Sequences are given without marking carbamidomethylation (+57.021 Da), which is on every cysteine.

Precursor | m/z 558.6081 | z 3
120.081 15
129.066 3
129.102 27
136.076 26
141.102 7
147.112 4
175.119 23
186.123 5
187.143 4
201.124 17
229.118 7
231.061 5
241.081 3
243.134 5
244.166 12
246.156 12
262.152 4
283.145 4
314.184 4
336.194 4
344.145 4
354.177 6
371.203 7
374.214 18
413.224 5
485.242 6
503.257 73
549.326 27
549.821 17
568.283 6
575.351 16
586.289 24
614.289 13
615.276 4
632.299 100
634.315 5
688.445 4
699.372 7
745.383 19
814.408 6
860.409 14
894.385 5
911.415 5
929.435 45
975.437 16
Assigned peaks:
mz,ion
175.119,y1 +R
246.156,y2 +A
374.214,y3 +Q
503.257,y4 +E
632.299,y5 +E
745.383,y6 +L
860.409,y7 +D
975.437,y8 +D
371.203,b2 +K(+114.04)Q
485.242,b4 +GG
586.289,b5 +T
699.372,b6 +L
814.408,b7 +D
929.435,b8 +D
614.289,y5-H2O
615.276,y5-NH3
354.177,b2-NH3
568.283,b5-H2O
911.415,b8-H2O
201.124,internal LD-CO
229.118,internal LD
231.061,internal DD
243.134,internal LE
344.145,internal LDD
First choice: K(+114.04)QGGTLDDLEEQAR
Confidence: almost certain, 99%
Molecular formula: C67H112N22O28 | Calculated monoisotopic mass: 1672.8016 Da | Precursor error: +0.5 ppm | Matched intensity: 69% | Protein match: Inhibitor of nuclear factor kappa-B kinase subunit beta (Ikbkb, O88351) | Residues: 555-568 | Measured neutral mass: 1672.802 Da

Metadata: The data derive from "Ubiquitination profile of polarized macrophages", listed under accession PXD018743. Species sampled: Mus musculus. The proteins had been digested by trypsin. Setup: Q Exactive, HCD.